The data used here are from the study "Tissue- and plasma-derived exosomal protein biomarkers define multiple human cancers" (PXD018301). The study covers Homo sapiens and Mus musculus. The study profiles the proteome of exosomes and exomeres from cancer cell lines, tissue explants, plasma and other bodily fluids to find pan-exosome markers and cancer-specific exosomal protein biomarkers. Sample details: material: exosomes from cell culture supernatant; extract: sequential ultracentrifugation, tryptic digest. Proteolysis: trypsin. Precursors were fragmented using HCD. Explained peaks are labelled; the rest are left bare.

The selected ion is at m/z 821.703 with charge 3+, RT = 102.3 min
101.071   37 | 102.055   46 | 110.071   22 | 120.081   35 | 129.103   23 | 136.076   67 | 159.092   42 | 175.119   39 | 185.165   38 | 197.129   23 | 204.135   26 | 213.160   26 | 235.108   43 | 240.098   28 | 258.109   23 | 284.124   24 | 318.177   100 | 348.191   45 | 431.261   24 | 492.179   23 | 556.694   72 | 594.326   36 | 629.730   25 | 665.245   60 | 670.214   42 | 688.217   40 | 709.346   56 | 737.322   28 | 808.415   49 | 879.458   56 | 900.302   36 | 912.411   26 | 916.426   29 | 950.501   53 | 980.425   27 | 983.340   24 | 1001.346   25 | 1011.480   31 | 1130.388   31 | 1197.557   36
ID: no confident match
Precursor neutral mass: 2462.087 Da